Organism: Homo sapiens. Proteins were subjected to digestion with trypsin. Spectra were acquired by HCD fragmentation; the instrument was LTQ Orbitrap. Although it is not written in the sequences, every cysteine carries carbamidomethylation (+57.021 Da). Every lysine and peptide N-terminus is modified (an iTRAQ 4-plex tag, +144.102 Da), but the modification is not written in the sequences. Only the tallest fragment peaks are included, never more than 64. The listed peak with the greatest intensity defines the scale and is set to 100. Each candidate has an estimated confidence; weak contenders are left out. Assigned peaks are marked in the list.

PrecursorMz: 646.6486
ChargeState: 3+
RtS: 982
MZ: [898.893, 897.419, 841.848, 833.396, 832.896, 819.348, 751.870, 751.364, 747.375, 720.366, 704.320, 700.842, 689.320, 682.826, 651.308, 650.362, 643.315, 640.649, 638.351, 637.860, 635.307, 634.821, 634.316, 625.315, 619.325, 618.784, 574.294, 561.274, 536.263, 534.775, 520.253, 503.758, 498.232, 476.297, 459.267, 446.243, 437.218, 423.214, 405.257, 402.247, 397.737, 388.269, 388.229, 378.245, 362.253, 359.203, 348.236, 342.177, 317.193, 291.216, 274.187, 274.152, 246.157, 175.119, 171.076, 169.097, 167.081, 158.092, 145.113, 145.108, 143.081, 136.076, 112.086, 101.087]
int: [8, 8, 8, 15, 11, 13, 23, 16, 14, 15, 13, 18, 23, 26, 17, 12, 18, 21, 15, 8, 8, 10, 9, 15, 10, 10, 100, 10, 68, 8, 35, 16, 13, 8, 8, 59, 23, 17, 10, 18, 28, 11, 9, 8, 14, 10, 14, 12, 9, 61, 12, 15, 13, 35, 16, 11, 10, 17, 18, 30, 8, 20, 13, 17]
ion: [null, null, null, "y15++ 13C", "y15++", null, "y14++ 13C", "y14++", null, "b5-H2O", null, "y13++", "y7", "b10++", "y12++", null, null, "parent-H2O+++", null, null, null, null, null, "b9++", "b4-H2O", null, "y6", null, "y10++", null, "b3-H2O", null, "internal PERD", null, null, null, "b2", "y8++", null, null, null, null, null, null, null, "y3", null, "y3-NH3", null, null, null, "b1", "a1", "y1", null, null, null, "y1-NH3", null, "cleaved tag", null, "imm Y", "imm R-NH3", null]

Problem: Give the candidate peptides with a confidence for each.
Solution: {"EYTVTEPERDGASPSR": "99%"}